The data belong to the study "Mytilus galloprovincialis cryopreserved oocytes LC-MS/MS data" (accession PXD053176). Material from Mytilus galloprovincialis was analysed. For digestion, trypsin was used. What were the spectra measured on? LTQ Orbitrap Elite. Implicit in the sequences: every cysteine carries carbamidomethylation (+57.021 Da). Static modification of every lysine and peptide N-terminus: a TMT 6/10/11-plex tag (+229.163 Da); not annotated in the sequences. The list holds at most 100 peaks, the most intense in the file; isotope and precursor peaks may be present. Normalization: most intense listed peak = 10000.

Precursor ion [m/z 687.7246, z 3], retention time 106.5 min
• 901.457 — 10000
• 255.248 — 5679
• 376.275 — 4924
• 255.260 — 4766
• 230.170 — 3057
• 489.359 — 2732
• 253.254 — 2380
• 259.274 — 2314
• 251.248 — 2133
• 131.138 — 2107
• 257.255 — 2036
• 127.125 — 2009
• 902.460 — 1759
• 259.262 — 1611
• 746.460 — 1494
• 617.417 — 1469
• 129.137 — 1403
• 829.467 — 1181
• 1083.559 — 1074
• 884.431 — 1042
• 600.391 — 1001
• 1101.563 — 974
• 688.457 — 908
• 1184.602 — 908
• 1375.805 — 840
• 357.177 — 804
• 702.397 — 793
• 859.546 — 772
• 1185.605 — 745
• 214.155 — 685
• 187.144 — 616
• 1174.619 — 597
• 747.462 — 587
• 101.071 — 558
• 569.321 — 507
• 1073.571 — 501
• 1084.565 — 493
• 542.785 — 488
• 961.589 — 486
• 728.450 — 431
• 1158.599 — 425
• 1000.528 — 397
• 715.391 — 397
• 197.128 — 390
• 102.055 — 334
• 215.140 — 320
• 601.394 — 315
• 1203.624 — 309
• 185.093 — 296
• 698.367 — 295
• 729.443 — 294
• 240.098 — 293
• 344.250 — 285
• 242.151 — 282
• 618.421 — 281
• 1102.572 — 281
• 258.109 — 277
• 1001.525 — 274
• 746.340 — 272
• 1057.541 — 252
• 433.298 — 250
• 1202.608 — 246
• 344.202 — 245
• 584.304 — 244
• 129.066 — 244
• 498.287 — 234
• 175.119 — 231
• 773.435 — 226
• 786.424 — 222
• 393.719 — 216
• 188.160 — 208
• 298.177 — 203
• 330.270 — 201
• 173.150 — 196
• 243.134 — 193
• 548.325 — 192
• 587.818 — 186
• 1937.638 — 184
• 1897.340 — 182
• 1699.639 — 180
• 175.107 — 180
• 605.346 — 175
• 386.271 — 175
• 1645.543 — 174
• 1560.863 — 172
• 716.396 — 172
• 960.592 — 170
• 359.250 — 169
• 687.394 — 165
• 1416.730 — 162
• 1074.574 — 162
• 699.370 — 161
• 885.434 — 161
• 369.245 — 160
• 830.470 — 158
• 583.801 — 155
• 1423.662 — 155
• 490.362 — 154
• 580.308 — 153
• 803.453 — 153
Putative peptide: REAEADVTTLEQIK, probability 0.99
Monoisotopic mass: 2060.1519 Da; Mass error: +0.0 ppm; Intensity explained: 59%; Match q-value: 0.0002; Protein match: Uncharacterized protein (MGAL_10B083541, A0A8B6H0J3); Species: Mytilus galloprovincialis; Precursor neutral mass: 2060.152 Da; Order not shown by the fragments: E2-E4
Matched peaks:
901.457	b6
376.275	y1
230.170	cleaved tag
489.359	y2
131.138	reporter
127.125	reporter
902.460	b6 isotope
746.460	y4
617.417	y3
129.137	reporter
1083.559	b8-H2O
884.431	b6-NH3
600.391	y3-NH3
1101.563	b8
1184.602	b9-H2O
859.546	y5
1185.605	b9-H2O isotope
214.155	int QI-CO
187.144	int TL-CO
1174.619	a9
747.462	y4 isotope
101.071	imm. Q
569.321	b3-NH3
1073.571	a8
1084.565	b8-H2O isotope
728.450	y4-H2O
1000.528	b7
715.391	b4
197.128	int TL-H2O
102.055	imm. E
215.140	int TL
601.394	y3-NH3 isotope
698.367	b4-NH3
240.098	int EQ-H2O
242.151	int QI
618.421	y3 isotope
1102.572	b8 isotope
258.109	int EQ
1001.525	b7 isotope
1202.608	b9
498.287	b2-NH3
786.424	b5
393.719	b5++
243.134	int LE
386.271	b1
716.396	b4 isotope
960.592	y6
359.250	y1-NH3
687.394	a4
1074.574	a8 isotope
699.370	b4-NH3 isotope
885.434	b6-NH3 isotope
490.362	y2 isotope